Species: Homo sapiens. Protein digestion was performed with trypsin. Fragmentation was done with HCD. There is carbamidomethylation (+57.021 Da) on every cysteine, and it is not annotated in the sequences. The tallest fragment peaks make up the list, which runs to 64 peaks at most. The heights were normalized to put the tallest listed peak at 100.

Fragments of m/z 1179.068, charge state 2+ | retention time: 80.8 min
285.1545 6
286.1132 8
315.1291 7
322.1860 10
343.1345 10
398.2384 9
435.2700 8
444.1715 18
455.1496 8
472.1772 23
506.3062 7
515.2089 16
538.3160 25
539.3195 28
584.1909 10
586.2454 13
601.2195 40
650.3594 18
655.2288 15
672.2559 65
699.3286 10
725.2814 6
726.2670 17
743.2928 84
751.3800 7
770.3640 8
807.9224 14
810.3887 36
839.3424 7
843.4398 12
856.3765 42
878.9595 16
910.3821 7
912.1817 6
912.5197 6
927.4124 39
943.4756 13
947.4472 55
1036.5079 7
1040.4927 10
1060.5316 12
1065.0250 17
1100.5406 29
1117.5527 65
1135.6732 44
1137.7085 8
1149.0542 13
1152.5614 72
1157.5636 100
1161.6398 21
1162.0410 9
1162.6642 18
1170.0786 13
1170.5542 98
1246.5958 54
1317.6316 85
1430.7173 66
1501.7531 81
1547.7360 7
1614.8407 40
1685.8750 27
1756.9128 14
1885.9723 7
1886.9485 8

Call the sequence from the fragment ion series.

The neutral mass calculated from the precursor m/z 1179.068 and charge 2+ is 2356.121 Da.

From the C-terminus, the y series, with water plus one proton (19.018) as its origin:
y2 322.1860: +303.1682 = possibly F + R
y3 435.2700: +113.0840 = L/I
y4 506.3062: +71.0362 = A
y6 650.3594: +144.0532 = possibly G + S
y7 810.3887: +160.0293 = C(+57.02)
y8 947.4472: +137.0585 = H
y9 1060.5316: +113.0844 = L/I
y10 1117.5527: +57.0211 = G
y11 1246.5958: +129.0431 = E
y12 1317.6316: +71.0358 = A
y13 1430.7173: +113.0857 = L/I
y14 1501.7531: +71.0358 = A
y15 1614.8407: +113.0876 = L/I
y16 1685.8750: +71.0343 = A
y17 1756.9128: +71.0378 = A
From the last y ion to the intact peptide (MH+): 600.22 = a stretch that the mass alone does not identify

b ladder as read from the N-terminus, with a proton (1.007) as the base:
b? 286.1132: +285.1059 = a stretch that the mass alone does not identify
b? 343.1345: +57.0213 = G
b? 472.1772: +129.0427 = E
b? 601.2195: +129.0423 = E
b? 672.2559: +71.0364 = A
b? 743.2928: +71.0369 = A
b? 856.3765: +113.0837 = L/I
b? 927.4124: +71.0359 = A
b? 1040.4927: +113.0803 = L/I
b? 1547.7360: +507.2433 = a stretch that the mass alone does not identify

Combined: <gap 285.1059>GEEAALALAEGLHC<gap 144.0532>AL<gap 303.1682>. These steps give only the mass of each gap. Any L could be I.

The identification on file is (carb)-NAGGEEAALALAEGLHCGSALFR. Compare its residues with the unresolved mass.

285.1059 = (carb)-NAG (calculated 285.107)
144.0532 = GS (calculated 144.053)
303.1682 = FR (calculated 303.170)
Peptide mass: 2356.123 Da (calculated).

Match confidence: very strong, 99%
Annotated peaks: 322.1860 y2; 435.2700 y3; 506.3062 y4; 650.3594 y6; 810.3887 y7; 947.4472 y8; 1060.5316 y9; 1117.5527 y10; 1246.5958 y11; 1317.6316 y12; 1430.7173 y13; 1501.7531 y14; 751.3800 y14++; 1614.8407 y15; 807.9224 y15++; 1685.8750 y16; 843.4398 y16++; 1756.9128 y17; 878.9595 y17++; 943.4756 y18++; 1036.5079 y20++; 1065.0250 y21++; 1100.5406 y22++; 286.1132 b3; 343.1345 b4; 472.1772 b5; 601.2195 b6; 672.2559 b7; 743.2928 b8; 856.3765 b9; 927.4124 b10; 1040.4927 b11; 1547.7360 b16; 455.1496 b5-NH3; 584.1909 b6-NH3; 655.2288 b7-NH3; 725.2814 b8-H2O; 726.2670 b8-NH3; 839.3424 b9-NH3; 910.3821 b10-NH3; 1170.5542 parent-NH3++; 315.1291 int. AGGE